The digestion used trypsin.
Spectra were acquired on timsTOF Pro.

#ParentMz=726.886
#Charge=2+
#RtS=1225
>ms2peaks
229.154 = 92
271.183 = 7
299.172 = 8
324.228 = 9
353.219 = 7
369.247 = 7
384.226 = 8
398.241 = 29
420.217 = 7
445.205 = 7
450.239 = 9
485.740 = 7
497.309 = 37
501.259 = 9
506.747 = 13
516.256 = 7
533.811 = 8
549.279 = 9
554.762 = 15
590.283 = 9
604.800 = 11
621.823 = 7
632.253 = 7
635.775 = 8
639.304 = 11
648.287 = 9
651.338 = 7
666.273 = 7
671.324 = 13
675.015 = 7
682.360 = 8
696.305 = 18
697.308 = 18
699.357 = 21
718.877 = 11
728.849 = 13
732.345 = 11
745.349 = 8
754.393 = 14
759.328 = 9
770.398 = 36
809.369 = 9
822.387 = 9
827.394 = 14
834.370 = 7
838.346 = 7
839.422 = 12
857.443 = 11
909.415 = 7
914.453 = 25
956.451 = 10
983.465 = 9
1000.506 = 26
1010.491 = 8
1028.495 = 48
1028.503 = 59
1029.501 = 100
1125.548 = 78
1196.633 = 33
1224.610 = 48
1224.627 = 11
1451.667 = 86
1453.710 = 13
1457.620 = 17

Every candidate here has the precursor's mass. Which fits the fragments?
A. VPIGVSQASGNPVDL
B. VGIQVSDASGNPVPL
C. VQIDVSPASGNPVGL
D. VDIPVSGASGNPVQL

Candidate B, VGIQVSDASGNPVPL. Matched ions (b and y): 0 for A, 11 for B, 0 for C and 0 for D.

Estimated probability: 99%
Peak labels: 229.154 (y2), 1125.548 (b12), 1028.503 (b11), 497.309 (b5), 770.398 (b8), 398.241 (b4), 1000.506 (a11), 914.453 (b10), 699.357 (b7), 839.422 (b9-18), 857.443 (b9), 1224.627 (b13), 956.451 (y10), 299.172 (internal GIQ), 1010.491 (b11-18)